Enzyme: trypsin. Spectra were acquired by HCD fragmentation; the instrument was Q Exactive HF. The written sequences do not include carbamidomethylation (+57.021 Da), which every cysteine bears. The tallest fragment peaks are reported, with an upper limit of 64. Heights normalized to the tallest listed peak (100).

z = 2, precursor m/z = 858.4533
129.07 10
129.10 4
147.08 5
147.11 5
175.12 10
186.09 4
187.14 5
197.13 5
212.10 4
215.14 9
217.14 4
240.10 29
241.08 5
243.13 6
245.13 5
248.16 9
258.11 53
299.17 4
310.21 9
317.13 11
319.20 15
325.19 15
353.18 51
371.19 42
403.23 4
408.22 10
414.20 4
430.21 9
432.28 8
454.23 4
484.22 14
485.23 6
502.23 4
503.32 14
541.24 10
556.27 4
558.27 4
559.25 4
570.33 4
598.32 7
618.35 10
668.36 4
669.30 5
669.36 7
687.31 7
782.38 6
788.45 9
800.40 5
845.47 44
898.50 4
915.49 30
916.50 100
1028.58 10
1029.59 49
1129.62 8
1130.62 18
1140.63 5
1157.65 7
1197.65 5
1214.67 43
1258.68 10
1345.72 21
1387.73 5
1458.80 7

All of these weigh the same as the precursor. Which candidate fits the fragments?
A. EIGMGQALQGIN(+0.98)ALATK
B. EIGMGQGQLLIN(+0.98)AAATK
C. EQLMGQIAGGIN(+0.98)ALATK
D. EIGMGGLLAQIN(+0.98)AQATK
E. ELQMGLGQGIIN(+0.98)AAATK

C = EQLMGQIAGGIN(+0.98)ALATK.

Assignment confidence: 0.99
Peak identities:
mz,ion
129.07,internal AG
129.10,y1-H2O
147.11,y1
186.09,internal GQ
217.14,internal LM-CO
240.10,b2-H2O
241.08,b2-NH3
245.13,internal LM
248.16,y2
258.11,b2
299.17,internal GQI
317.13,internal MGQ
319.20,y3
353.18,b3-H2O
371.19,b3
430.21,internal QLMG
432.28,y4
484.22,b4-H2O
502.23,b4
503.32,y5
541.24,b5-H2O
559.25,b5
570.33,y12-H2O++
618.35,y6
669.30,b6-H2O
687.31,b6
782.38,b7-H2O
788.45,y8
800.40,b7
845.47,y9
898.50,y10-H2O
916.50,y10
1029.59,y11
1140.63,y12-NH3
1157.65,y12
1197.65,y13-NH3
1214.67,y13
1345.72,y14
1458.80,y15